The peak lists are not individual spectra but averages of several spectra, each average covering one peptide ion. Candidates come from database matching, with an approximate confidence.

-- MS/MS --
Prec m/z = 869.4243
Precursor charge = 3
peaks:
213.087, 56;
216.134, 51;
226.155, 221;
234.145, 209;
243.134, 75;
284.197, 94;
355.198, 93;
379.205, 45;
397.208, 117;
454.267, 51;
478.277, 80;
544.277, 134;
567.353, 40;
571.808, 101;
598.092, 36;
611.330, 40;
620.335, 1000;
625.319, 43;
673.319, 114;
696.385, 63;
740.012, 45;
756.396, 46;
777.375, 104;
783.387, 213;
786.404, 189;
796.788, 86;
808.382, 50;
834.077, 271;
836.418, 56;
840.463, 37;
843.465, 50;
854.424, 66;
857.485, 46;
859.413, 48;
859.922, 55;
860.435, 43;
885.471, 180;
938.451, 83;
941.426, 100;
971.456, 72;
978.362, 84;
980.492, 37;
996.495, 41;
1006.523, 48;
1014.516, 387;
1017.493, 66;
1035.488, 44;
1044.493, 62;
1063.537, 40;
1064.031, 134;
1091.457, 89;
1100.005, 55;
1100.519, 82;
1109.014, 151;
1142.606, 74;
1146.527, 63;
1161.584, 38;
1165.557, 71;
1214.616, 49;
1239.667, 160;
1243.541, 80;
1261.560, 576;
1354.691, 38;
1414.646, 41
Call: GLIEEM(+15.99)A(+42.05)SAYEDPKEVIEFYSK (99%)
Formula: C118H180N24O40S
Calculated monoisotopic mass: 2605.2509 Da
Cleavages seen: 12 of 21
Residues whose order the peaks leave open: G1-I3, E4-S8, A9-E11, S21-K22
Ion assignments:
m/z 234.145: y2
m/z 397.208: y3
m/z 544.277: y4
m/z 673.319: y5
m/z 786.404: y6
m/z 885.471: y7
m/z 1014.516: y8
m/z 1142.606: y9
m/z 571.808: y9^2
m/z 1239.667: y10
m/z 620.335: y10^2
m/z 1354.691: y11
m/z 859.413: y14^2
m/z 284.197: b3
m/z 216.134: y2-H2O
m/z 996.495: y8-H2O
m/z 611.330: y10-H2O^2
m/z 625.319: b6-CH4SO
m/z 213.087: int DP
m/z 226.155: int PK
m/z 243.134: int IE
m/z 355.198: int PKE
m/z 454.267: int PKEV
m/z 567.353: int PKEVI
m/z 696.385: int PKEVIE
m/z 859.922: y14^2 13C
m/z 860.435: y14^2 13C2

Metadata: The sample material stems from Escherichia coli. Fragmentation | HCD.